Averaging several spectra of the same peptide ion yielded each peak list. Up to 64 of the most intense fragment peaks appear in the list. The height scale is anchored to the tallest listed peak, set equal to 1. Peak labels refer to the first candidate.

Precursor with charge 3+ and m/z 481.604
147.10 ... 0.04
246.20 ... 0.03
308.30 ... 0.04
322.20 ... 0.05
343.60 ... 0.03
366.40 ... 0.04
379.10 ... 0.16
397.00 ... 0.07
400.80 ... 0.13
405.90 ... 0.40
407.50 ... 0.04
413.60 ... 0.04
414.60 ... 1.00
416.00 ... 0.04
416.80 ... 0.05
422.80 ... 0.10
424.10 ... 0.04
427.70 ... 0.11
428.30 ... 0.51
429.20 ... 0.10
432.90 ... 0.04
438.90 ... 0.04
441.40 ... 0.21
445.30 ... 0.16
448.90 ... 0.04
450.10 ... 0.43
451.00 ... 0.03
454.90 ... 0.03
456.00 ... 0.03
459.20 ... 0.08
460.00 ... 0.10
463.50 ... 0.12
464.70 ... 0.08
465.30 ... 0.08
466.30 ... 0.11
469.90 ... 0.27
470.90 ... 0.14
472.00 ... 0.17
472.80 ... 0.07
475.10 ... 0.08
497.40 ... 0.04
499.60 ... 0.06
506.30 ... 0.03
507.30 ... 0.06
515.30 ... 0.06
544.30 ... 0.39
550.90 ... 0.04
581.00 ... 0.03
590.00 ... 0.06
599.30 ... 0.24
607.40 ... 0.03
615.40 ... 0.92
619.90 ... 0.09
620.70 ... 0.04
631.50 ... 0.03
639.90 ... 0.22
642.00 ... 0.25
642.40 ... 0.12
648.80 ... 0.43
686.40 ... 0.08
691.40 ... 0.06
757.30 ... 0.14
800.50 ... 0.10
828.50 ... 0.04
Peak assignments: y1 +K 147.10, y2 +V 246.20, y4 +QA 445.30, y5 +V 544.30, y6 +A 615.40, y7 +A 686.40, y8 +N 800.50, y8++ 400.80, y11++ +TAQ 550.90, y12++ +I 607.40, b5 515.30, b7 +QN 757.30, b7++ 379.10, b8 +A 828.50, b8++ 414.60, b9++ +A 450.10, b12++ +VQA 599.30, b13++ +V 648.80, b8-H2O++ 405.90, b9-H2O++ 441.40, b13-H2O++ 639.90
Interpretation: QTITAQNAAVQAVK
Estimated confidence: confident, 99%
Formula: C61H107N19O21; Theoretical neutral mass: 1441.7889 Da; Protein: MICOS complex subunit Mic60 (Immt, Q3KR86); Residues whose order the peaks leave open: Q1-T2, T4-A5, Q11-A12

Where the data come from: The sample originates from Rattus norvegicus. Precursor fragmentation: CID. Fragment m/z values are accurate only to about 0.5.